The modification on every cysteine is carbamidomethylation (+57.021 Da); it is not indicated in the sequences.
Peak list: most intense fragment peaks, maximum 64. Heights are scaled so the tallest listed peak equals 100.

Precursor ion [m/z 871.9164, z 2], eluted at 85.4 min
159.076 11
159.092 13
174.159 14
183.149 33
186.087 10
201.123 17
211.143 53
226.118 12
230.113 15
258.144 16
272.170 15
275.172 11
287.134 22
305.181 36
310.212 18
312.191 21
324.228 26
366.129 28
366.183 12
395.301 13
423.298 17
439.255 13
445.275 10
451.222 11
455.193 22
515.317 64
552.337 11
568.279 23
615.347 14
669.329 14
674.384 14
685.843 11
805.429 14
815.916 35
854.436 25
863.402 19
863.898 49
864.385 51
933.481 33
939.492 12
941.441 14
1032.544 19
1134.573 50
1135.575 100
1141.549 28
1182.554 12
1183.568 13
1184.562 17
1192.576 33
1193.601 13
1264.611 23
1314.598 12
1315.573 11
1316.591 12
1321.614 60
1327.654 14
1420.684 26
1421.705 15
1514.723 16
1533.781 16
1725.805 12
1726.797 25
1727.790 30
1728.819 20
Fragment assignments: y2 +PR 272.17, y7 941.44, y9 +SI 1141.55, y11 +SV 1327.65, b2 +TQ 230.11, p-NH3^2 863.40
Proposed peptides:
#1 TQDASVSIVDYYEPR - strong, 90%
Modified residues: none; Molecular formula: C76H115N19O28; Error: +1.3 ppm; Share of listed intensity explained: 7%; Bonds covered: 5 of 14; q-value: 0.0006; Neutral mass: 1741.818 Da; Order not shown by the fragments: T1-Q2, D3-A4, S5-V6, S7-I8, V9-E13, P14-R15
Apparently also in the isolation window: LPLVECVQMTQAVQK, 2+, precursor 872.46. Ions: b2 211.14, y2 275.17, b3 324.23, b4 423.30, y4 445.28, b5 552.34, y6 674.38, y8 933.48, b8 939.49, y9 1032.54, y10 1192.58, y11 1321.61, y12 1420.68, y13 1533.78

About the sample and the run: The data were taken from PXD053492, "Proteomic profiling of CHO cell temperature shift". The sample is from Cricetulus griseus. Protein cleavage by trypsin. Which instrument and fragmentation? Orbitrap Eclipse and HCD.